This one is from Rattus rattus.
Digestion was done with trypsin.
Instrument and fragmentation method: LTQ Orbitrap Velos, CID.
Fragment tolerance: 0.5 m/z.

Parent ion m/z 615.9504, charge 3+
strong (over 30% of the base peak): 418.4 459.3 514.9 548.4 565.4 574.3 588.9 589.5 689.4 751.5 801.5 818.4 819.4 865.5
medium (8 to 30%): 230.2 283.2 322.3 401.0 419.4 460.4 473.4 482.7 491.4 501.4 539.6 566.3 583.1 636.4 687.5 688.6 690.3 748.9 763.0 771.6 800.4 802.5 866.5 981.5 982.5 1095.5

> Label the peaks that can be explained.
322.3,y2
459.3,y3
230.2,y3 2+
574.3,y4
689.4,y5
818.4,y6
981.5,y7
491.4,y7 2+
1095.5,y8
548.4,y8 2+
418.4,b1
565.4,b2
283.2,b2 2+
636.4,b3
751.5,b4
865.5,b5
514.9,b6 2+
763.0,b10 2+
800.4,y6-H2O
401.0,y6-H2O 2+
419.4,b1 M+1
460.4,y3 M+1
566.3,b2 M+1
690.3,y5 M+1
819.4,y6 M+1
866.5,b5 M+1
982.5,y7 M+1

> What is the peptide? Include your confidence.
(itraq8)-LM(ox)ADNYEDDHFR
Certainty: very high, 99%

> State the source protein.
ELKS/Rab6-interacting/CAST family member 1 (Erc1, Q811U3, Rattus norvegicus), residues 914 to 925.

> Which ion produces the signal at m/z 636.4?
At m/z 636.4: b3, corresponding to the first 3 residues (LMA), charge 1+.

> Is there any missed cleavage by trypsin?
None were missed.

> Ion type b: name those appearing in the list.
b1, b2, b3, b4, b5, b6 and b10.